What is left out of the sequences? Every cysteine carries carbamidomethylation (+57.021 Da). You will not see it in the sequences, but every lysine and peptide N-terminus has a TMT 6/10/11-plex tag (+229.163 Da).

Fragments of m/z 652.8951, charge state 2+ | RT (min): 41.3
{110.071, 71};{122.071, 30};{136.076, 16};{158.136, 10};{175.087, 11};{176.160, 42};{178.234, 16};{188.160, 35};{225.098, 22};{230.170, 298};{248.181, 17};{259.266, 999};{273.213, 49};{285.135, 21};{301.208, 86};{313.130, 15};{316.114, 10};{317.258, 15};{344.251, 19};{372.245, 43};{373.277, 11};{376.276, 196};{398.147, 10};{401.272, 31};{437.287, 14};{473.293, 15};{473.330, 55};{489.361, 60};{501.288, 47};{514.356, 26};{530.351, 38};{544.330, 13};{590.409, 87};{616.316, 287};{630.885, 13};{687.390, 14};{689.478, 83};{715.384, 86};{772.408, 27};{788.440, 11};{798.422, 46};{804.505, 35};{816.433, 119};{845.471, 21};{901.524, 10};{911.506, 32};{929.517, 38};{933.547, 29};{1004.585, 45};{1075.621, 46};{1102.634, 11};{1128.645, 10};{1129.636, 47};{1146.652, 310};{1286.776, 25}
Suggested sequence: AAEDVTIK
Est. probability: 99%
Close rivals: n/a
Molecular formula: C52[13C]8H103N11[15N]2O18
Theoretical neutral mass: 1303.7753 Da
Bond coverage: 7 of 7
From protein: Deoxyuridine 5'-triphosphate nucleotidohydrolase YncF (yncF, O31801)
Location: 30-37
Taxon: Bacillus subtilis
Precursor neutral mass: 1303.776 Da
Assignments: y1 376.28; y2 489.36; y3 590.41; y4 689.48; y5 804.51; y6 933.55; y7 1004.59; b1 301.21; b2 372.25; b3 501.29; b4 616.32; b5 715.38; b6 816.43; b7 929.52; b6-H2O 798.42; b7-H2O 911.51; a1 273.21; a2 344.25; a3 473.29; a5 687.39; a6 788.44; a7 901.52; int. AED 316.11; whole tag 230.17

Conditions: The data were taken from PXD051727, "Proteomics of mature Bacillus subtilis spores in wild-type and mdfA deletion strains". The sample material stems from Bacillus subtilis PY79. Experimental condition: strain: PY79; material: mature spores; extract: high pH reversed-phase peptide fraction; fraction: 2. The proteins had been digested by trypsin. The experiment used Orbitrap Fusion as its mass spectrometer.